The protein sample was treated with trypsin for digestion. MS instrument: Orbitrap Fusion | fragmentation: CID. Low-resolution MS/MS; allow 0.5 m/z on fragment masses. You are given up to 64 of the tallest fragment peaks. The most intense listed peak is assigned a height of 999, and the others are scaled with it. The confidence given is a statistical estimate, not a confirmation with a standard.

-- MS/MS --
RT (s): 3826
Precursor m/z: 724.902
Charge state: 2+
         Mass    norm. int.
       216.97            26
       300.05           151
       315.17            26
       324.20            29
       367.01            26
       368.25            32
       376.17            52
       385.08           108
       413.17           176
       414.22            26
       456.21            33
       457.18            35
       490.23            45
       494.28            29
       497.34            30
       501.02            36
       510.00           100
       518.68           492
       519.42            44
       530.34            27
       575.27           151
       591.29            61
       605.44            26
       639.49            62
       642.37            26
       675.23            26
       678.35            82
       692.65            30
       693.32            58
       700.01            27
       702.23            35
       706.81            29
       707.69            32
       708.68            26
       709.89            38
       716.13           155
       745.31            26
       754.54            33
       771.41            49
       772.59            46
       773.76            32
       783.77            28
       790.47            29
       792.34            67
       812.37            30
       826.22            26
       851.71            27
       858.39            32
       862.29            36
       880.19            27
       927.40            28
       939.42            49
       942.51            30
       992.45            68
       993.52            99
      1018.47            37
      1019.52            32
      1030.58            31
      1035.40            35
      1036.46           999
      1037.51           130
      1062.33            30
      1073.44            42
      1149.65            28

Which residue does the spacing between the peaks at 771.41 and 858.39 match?
The distance between the peaks is 86.98, which fits the residue mass of serine (S), 87.03.

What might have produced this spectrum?
VAEIPFNSTNK(+229.16)
Conf.: 99%

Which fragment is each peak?
b3 300.05, y1 376.17, a4 385.08, b4 413.17, b4 M+1 414.22, y2 490.23, y7²⁺ 518.68, y8²⁺ 575.27, y3 591.29, y4 678.35, precursor-H2O²⁺ 716.13, b7 771.41, y5 792.34, b8 858.39, y6 939.42, y7-H2O 1018.47, y7 1036.46, y7 M+1 1037.51, b10 1073.44, y8 1149.65